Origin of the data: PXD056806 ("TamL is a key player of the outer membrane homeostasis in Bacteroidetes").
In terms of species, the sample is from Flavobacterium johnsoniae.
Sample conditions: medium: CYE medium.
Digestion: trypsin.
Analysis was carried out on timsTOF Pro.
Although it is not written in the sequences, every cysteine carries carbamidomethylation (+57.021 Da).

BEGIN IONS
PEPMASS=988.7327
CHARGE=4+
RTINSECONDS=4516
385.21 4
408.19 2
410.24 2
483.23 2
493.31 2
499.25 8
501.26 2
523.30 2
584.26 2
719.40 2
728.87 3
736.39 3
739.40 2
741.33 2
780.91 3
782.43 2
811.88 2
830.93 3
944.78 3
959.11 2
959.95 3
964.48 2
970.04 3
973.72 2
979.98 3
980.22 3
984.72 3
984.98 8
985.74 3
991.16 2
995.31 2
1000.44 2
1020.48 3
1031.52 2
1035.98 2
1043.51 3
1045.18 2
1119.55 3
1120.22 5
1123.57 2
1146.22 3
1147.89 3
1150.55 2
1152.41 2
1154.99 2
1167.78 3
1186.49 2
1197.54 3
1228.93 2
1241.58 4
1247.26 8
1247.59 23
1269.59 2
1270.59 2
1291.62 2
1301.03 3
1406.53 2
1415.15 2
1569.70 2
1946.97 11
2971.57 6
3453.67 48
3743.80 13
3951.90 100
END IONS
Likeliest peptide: VLGDNPDLSVLIEGHTDDDPYAGSGPIANNWDLSTKR (confidence 90%)
Formula: C171H263N47O61 | Calculated mass: 3950.8923 Da | Share of listed intensity explained: 63% | Neutral mass: 3950.902 Da | Residues the ladder does not order: V1-L2, G3-D4, D7-L8, S9-L11, I12-T16, P20-G23, P26-W31, D32-R37
Peak annotations:
* 719.40 = y(6)
* 736.39 = y(13)++
* 1946.97 = y(18)
* 1031.52 = y(19)++
* 1415.15 = y(26)++
* 1043.51 = y(29)+++
* 1119.55 = y(31)+++
* 3453.67 = y(32)
* 1247.26 = y(35)+++
* 385.21 = b(4)
* 499.25 = b(5)
* 830.93 = b(16)++
* 1197.54 = b(23)++
* 1269.59 = b(25)++
* 501.26 = y(8)-H2O++
* 3951.90 = prec
* 1247.59 = y(35)+++ 13C